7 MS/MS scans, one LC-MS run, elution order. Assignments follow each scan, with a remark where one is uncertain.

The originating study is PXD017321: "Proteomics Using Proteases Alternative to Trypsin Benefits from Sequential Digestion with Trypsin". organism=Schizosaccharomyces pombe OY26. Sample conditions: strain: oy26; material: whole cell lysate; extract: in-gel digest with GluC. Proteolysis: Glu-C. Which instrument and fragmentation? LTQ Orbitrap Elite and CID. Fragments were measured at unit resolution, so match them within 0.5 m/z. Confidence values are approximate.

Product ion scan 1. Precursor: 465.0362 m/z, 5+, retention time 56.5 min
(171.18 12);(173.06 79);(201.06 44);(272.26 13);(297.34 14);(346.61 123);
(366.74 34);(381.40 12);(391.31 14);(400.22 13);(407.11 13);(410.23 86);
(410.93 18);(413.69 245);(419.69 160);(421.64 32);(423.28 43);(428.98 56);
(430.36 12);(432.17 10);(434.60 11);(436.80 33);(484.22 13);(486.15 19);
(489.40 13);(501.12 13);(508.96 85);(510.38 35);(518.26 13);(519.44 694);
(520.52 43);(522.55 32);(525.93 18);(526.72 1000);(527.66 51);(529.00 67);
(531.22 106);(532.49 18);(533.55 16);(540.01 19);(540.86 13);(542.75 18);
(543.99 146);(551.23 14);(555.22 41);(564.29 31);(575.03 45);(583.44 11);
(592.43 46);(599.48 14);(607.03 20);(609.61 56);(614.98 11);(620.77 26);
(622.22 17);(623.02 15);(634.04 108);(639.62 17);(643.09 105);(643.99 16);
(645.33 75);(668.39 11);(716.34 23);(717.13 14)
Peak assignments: 645.33: y6, 366.74: y7++, 410.23: y8++, 519.44: y10++, 201.06: b2, 543.99: b10++, 592.43: b11++, 643.09: b12++, 716.34: b13++, 634.04: b12-H2O++, 173.06: a2
Leading candidate: SLAVDKHYGDPTFASSGVKRGE (very strong)
Mass error: -0.1 ppm | Matched intensity: 34% | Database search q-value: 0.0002

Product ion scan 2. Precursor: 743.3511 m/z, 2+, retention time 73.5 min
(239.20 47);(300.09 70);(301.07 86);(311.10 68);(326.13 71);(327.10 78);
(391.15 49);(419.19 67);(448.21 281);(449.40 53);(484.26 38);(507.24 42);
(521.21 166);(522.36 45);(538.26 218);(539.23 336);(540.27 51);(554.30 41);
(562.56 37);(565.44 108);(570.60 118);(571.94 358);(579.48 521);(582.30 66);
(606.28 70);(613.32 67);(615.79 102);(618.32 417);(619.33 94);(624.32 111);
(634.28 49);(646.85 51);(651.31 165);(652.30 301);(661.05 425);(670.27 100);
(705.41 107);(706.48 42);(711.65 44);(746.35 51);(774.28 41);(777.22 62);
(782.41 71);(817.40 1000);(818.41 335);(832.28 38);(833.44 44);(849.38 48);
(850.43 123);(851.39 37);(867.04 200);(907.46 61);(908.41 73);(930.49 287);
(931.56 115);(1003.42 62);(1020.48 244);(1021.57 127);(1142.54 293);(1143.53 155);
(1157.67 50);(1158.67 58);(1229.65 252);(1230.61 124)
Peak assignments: 311.10: y2, 448.21: y3, 618.32: y5, 746.35: y6, 817.40: y7, 930.49: y8, 1142.54: y10, 571.94: y10++, 1229.65: y11, 615.79: y11++, 239.20: b2-H2O, 326.13: b3-H2O, 327.10: b3-NH3, 538.26: b5-H2O, 539.23: b5-NH3, 651.31: b6-H2O, 652.30: b6-NH3, 850.43: b8-H2O, 907.46: b9-H2O, 908.41: b9-NH3, 1020.48: b10-H2O, 1157.67: b11-H2O, 1158.67: b11-NH3, 579.48: b11-H2O++, 449.40: y3 isotope, 540.27: b5-NH3 isotope, 619.33: y5 isotope, 818.41: y7 isotope, 931.56: y8 isotope, 1021.57: b10-H2O isotope, 1143.53: y10 isotope, 1230.61: y11 isotope
Leading candidate: QQSPDIAQGLHYE (very strong)
Mass error: -1.3 ppm | Matched intensity: 71% | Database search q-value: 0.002

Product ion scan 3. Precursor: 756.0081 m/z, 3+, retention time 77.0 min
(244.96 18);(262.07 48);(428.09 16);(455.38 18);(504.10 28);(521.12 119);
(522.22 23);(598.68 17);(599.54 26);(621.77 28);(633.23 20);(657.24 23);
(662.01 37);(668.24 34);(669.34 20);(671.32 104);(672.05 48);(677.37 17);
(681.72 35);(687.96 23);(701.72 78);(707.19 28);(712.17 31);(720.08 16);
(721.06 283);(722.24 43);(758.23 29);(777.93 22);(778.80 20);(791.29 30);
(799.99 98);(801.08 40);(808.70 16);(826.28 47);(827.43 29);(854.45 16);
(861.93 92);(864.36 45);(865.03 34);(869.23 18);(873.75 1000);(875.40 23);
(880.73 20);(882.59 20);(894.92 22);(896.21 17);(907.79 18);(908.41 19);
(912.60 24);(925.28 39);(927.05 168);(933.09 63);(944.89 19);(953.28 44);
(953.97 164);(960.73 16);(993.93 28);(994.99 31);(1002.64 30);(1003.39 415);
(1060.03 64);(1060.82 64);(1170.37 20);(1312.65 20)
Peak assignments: 262.07: y2, 521.12: y4, 668.24: y5, 826.28: y7, 925.28: y8, 758.23: b8, 671.32: b13++, 721.06: b14++, 799.99: b16++, 873.75: b17++, 953.28: b18++, 1003.39: b19++, 1060.03: b20++, 864.36: b17-H2O++, 993.93: b19-H2O++, 522.22: y4 isotope, 827.43: y7 isotope
Leading candidate: HGSTFGGNPVAC(cam)RVGTFC(cam)VNE (very strong)
Mass error: -1.3 ppm | Matched intensity: 60% | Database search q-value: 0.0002

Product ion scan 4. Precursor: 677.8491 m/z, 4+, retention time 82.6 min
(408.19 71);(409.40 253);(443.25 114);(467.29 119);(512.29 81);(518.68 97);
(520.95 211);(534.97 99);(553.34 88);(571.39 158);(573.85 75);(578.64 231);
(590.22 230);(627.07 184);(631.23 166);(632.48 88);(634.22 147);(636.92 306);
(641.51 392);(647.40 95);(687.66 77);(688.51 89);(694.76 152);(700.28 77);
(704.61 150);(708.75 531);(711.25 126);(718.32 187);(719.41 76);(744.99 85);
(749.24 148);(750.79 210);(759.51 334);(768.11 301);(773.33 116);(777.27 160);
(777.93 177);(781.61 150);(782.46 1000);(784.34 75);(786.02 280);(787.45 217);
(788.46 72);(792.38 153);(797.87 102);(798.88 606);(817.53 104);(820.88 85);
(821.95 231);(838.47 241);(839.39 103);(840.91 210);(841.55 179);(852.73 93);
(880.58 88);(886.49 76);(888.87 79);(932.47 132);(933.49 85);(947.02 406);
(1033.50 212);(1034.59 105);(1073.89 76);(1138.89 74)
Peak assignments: 590.22: y5, 718.32: y6, 817.53: y7, 409.40: y7++, 932.47: y8, 1033.50: y9, 573.85: y10++, 647.40: y11++, 777.27: y13++, 820.88: y14++, 749.24: y19+++, 840.91: y21+++, 792.38: b7, 534.97: b9++, 627.07: b11++, 708.75: b12++, 838.47: b14++, 888.87: b15++, 700.28: y6-H2O, 719.41: y6 isotope, 933.49: y8 isotope, 1034.59: y9 isotope
Leading candidate: GMKFDRGYISPYFITDVKSQKVE (very strong)
Mass error: -0.3 ppm | Matched intensity: 31% | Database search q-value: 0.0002

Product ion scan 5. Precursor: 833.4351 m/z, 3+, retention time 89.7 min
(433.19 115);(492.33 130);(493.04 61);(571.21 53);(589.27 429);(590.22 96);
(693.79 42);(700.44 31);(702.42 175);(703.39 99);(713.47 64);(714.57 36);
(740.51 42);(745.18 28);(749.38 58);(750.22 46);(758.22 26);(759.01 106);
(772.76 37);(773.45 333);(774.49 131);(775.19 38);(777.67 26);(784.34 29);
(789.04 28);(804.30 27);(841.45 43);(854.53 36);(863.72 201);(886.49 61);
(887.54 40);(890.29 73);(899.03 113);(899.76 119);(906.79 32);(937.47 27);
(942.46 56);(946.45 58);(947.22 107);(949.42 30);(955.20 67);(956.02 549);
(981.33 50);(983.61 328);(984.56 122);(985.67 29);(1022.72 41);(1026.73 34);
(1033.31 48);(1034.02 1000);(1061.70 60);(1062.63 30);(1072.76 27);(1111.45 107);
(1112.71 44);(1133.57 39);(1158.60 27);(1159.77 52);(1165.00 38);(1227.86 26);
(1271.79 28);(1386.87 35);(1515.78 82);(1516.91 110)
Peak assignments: 433.19: y4, 589.27: y5, 702.42: y6, 773.45: y7, 886.49: y8, 983.61: y9, 492.33: y9++, 1112.71: y10, 713.47: b6, 841.45: b8, 942.46: b9, 1158.60: b11, 1271.79: b12, 1386.87: b13, 693.79: b13++, 1515.78: b14, 863.72: b16++, 899.03: b17++, 1034.02: b19++, 590.22: y5 isotope, 703.39: y6 isotope, 714.57: b6 isotope, 774.49: y7 isotope, 887.54: y8 isotope, 984.56: y9 isotope
Leading candidate: VAWVTRAGTSELDEPIAIRPTSE (very strong)
Mass error: +0.9 ppm | Matched intensity: 61% | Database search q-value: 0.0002

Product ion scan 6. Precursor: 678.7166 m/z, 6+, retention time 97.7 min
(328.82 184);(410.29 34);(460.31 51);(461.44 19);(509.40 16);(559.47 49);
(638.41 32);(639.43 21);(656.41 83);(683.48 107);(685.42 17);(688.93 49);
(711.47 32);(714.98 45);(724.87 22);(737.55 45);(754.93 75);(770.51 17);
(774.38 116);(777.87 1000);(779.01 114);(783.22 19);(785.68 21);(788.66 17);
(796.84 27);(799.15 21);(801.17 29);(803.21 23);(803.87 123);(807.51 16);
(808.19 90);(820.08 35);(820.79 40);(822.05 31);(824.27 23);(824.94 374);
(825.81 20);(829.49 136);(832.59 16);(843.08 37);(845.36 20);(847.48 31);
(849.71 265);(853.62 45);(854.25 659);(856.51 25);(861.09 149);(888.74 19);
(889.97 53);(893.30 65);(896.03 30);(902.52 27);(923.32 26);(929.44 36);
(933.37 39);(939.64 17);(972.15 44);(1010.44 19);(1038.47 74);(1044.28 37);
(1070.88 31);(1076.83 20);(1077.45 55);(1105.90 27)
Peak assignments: 460.31: y4, 559.47: y5, 656.41: y6, 328.82: y6++, 856.51: y8, 1105.90: y21++, 638.41: y6-H2O, 461.44: y4 isotope
Leading candidate: AIDSIEPPARPTDKPLRLPLQDVYKIGGIGTVPVGRVE (weak)

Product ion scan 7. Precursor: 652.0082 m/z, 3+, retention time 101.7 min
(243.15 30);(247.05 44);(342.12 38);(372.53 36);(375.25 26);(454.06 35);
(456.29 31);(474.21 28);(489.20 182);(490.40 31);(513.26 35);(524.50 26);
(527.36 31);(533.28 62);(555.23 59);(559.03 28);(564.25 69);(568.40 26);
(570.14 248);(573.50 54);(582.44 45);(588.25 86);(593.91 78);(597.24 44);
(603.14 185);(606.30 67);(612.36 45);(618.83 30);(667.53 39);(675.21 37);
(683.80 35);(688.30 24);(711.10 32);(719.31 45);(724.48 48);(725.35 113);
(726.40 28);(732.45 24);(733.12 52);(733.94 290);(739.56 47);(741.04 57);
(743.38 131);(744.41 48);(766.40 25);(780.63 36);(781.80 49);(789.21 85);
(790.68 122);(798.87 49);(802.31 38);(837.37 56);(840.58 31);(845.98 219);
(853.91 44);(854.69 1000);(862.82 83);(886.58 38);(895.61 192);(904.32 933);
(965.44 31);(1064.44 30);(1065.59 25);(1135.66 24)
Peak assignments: 247.05: y2, 489.20: y4, 606.30: y10++, 741.04: y13++, 862.82: y16++, 474.21: b5, 743.38: b8, 603.14: b12++, 854.69: b16++, 904.32: b17++, 456.29: b5-H2O, 555.23: b6-H2O, 612.36: b7-H2O, 725.35: b8-H2O, 790.68: y14++ or b15++, 726.40: b8-H2O isotope, 744.41: b8 isotope
Leading candidate: MVGSVVGIYNGKLFNQVE (very strong)
Mass error: -0.1 ppm | Matched intensity: 54% | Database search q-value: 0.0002